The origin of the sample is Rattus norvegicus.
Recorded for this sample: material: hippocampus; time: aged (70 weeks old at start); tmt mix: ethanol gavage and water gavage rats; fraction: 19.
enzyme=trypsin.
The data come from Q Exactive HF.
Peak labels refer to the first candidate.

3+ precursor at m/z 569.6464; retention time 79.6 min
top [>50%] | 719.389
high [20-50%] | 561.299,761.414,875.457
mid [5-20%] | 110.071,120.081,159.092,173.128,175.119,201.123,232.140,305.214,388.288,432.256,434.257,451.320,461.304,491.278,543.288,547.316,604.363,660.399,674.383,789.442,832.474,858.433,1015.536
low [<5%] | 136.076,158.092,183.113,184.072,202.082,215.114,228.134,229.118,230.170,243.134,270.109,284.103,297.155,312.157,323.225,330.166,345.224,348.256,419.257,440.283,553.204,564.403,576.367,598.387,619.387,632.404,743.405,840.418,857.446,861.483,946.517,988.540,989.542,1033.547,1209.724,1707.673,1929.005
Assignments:
- 158.092: y(1)-NH3
- 173.128: internal SL-CO
- 175.119: y(1)
- 183.113: internal SL-H2O
- 184.072: internal NS-H2O
- 201.123: internal SL
- 202.082: internal NS
- 215.114: y(2)-NH3
- 228.134: internal IN
- 229.118: internal LD
- 232.140: y(2)
- 243.134: internal LE
- 305.214: cleaved tag
- 312.157: internal SLE-H2O
- 330.166: internal SLE
- 345.224: y(3)
- 432.256: y(4)
- 434.257: b(1)
- 491.278: b(2)
- 543.288: y(5)-H2O
- 561.299: y(5)
- 576.367: a(3)
- 604.363: b(3)
- 674.383: y(6)
- 719.389: b(4)
- 743.405: y(7)-H2O
- 761.414: y(7)
- 832.474: b(5)
- 857.446: y(8)-H2O
- 858.433: y(8)-NH3
- 875.457: y(8)
- 946.517: b(6)
- 988.540: y(9)
- 1015.536: b(7)-H2O
- 1033.547: b(7)
Sequences that fit:
- (tmtpro)-EGLDINSLESLGR (confidence 99%)
Mods: a TMTpro tag on the N-terminus; Elemental formula: C66[13C]7H124N18[15N]2O26; Calculated mass: 1705.9171 Da; Bond coverage: 12 of 12; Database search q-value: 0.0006; Taxon: Rattus norvegicus